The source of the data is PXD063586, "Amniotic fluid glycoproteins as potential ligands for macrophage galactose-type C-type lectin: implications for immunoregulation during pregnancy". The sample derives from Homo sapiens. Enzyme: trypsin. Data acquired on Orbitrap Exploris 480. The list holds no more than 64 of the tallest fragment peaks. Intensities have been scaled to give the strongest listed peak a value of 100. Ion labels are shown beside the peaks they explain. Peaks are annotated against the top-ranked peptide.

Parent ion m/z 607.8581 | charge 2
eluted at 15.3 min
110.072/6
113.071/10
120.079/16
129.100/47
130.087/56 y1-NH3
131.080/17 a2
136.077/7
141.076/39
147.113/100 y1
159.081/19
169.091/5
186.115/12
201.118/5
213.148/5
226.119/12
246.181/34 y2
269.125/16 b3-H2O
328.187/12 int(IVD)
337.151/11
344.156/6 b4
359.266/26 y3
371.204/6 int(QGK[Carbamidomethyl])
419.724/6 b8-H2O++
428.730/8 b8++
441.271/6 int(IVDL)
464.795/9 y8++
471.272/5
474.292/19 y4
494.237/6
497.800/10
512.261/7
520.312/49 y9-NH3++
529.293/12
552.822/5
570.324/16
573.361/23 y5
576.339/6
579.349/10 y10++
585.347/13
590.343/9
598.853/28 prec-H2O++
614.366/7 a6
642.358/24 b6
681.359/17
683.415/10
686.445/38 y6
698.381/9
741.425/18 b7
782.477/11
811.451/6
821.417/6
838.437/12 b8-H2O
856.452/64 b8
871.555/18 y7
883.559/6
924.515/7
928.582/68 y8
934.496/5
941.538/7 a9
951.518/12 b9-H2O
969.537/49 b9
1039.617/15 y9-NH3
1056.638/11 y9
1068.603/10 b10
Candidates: {"GTQGK[Carbamidomethyl]IVDLVK": 0.90}
Modifications: carbamidomethylation on K5 | Molecular formula: C53H95N15O17 | Cleavages seen: 10 of 10 | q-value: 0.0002 | Protein match: Alpha-1-antitrypsin (SERPINA1, P01009) | Protein positions: 188-198 | Taxon: Homo sapiens | Order taken from the database: none